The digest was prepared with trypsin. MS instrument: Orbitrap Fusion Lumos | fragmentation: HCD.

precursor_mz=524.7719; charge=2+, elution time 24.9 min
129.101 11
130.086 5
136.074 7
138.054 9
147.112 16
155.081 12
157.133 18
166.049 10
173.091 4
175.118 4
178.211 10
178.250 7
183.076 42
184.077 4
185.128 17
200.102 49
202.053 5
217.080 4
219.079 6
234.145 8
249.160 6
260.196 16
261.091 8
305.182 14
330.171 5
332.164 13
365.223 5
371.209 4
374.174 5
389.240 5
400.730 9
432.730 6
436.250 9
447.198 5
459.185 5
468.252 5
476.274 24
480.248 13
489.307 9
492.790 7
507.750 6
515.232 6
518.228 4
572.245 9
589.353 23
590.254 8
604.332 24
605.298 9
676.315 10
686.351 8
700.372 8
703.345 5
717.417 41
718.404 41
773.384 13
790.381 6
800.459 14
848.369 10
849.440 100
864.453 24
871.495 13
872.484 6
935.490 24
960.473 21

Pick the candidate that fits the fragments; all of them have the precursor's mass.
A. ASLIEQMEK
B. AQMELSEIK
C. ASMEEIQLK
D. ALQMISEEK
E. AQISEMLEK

Result: B, AQMELSEIK. Totals of matched b and y ions: 2 for A, 8 for B, 2 for C, 3 for D and 5 for E.

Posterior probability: 99%
Ions assigned: y1-H2O at 129.101 | y1-NH3 at 130.086 | y1 at 147.112 | b2-NH3 at 183.076 | b2-NH3 M+1 at 184.077 | b2 at 200.102 | SE internal at 217.080 | y2 at 260.196 | ME internal at 261.091 | MEL internal at 374.174 | y3 at 389.240 | y4 at 476.274 | y8-H2O++ at 480.248 | y5 at 589.353 | y6 at 718.404 | y7 at 849.440 | y8-NH3 at 960.473
Apparently also in the isolation window: IAM[+15.9949]LDAIASK, charge 2, m/z 524.79; its peaks: b2 at 185.128 | y2 at 234.145 | y3 at 305.182 | b3 at 332.164 | y5 at 489.307 | y6 at 604.332 | y7 at 717.417 | y8 at 864.453 | y9 at 935.490